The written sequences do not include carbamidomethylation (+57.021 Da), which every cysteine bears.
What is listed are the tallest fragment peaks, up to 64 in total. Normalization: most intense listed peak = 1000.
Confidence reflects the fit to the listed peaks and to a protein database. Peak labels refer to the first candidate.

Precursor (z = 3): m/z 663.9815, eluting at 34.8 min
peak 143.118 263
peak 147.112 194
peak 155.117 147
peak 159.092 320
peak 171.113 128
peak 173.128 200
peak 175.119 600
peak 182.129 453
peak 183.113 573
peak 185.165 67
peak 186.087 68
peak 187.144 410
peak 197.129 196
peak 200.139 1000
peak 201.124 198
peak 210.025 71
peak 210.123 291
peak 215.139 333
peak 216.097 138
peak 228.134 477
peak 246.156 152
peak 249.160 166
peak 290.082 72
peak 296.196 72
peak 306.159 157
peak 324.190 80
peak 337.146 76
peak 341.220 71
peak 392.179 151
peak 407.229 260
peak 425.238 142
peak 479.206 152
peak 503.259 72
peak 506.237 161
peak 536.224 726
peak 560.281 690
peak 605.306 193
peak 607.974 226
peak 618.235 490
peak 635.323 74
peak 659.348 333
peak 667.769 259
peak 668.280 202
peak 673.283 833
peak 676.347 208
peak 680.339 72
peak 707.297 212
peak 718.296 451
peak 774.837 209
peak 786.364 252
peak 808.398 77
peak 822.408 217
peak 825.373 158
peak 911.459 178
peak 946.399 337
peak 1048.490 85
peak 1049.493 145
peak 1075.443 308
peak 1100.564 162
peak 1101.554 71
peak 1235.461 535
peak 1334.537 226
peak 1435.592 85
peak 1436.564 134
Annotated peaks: internal TV-28 = 173.128, y(1) = 175.119, internal TV-18 = 183.113, internal LT-28 = 187.144, internal LT-18 = 197.129, a(2) = 200.139, internal TV = 201.124, b(2)-18 = 210.123, internal LT = 215.139, b(2) = 228.134, internal CE = 290.082, b(3)-17 = 324.190, y(6)^2 = 337.146, b(3) = 341.220, y(3) = 392.179, b(4)-17 = 425.238, y(4) = 479.206, y(5) = 536.224, y(10)^2 = 618.235, y(11)^2 = 667.769, y(6) = 673.283, y(12)^2 = 718.296, y(13)^2 = 774.837, y(7) = 786.364, y(14)^2 = 825.373, y(8) = 946.399, y(9) = 1075.443, y(10) = 1235.461, y(11) = 1334.537, y(12) = 1435.592
Shortlist:
- QVLTLTVCECLHGSGCR - almost certain, 99%
Mass error: -0.2 ppm; Explained intensity: 62%; Bond coverage: 14 of 16; Source protein: Desmoglein-2 (DSG2, Q14126); Protein positions: 584-600; Organism: Homo sapiens

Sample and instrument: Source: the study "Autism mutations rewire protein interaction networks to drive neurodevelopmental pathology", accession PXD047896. Taxon: Homo sapiens. Recorded for this sample: method: Orbitrap Fusion Lumos, label-free. Enzyme used for proteolysis: trypsin. Tandem mass spectra were obtained by HCD.